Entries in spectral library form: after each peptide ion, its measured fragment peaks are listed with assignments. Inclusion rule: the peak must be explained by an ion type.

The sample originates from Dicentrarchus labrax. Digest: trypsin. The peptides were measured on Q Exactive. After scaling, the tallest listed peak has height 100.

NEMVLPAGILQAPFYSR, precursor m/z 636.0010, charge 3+
136.08 20 Y immonium
141.10 9 PA-CO internal
158.09 6 y1-NH3
169.10 13 PA internal
175.12 17 y1
183.15 5 LP-CO internal
203.12 7 MV-CO internal
211.14 6 LP internal
216.10 17 a2
217.13 21 PF-CO internal
226.08 8 b2-H2O
226.12 21 PAG internal
231.12 7 MV internal
242.15 19 LQ internal
244.09 44 b2
245.13 25 PF internal
335.17 11 y5²⁺
339.20 23 LPAG internal
347.14 7 a3
358.11 8 b3-NH3
375.13 37 b3
408.19 8 y3-NH3
425.22 8 y3
452.29 14 PAGIL internal
457.18 5 b4-NH3
474.20 19 b4
572.28 6 y4
587.29 7 b5
652.31 11 y5-NH3
669.34 100 y5
740.38 51 y6
812.40 14 b8
850.43 9 y7-H2O
851.41 12 y7-NH3
868.43 42 y7
925.48 9 b9
981.52 26 y8
Confidence in the match: very strong, 99%

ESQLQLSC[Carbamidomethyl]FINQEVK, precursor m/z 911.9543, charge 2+
129.10 20 y1-H2O
130.09 12 y1-NH3
147.11 25 y1
199.07 12 b2-H2O
201.12 7 LS internal
214.15 12 QL-CO internal
242.15 31 QL internal
243.11 9 NQ internal
246.18 9 y2
327.13 100 b3-H2O
329.18 6 SQL internal
339.17 7 QEV-H2O internal
345.14 42 b3
357.18 8 QEV internal
370.21 8 QLQ internal
372.15 10 NQE internal
375.22 7 y3
395.14 7 SC[Carbamidomethyl]F internal
430.23 9 a4
440.21 32 b4-H2O
458.22 18 b4
503.28 17 y4
568.27 11 b5-H2O
600.30 13 y5-NH3
617.32 49 y5
681.35 8 b6-H2O
730.41 22 y6
877.48 19 y7
1037.51 37 y8
1124.54 99 y9
1220.60 7 y10-NH3
1237.62 66 y10
1348.66 20 y11-NH3
1365.68 29 y11
1478.77 10 y12
Confidence in the match: very strong, 99%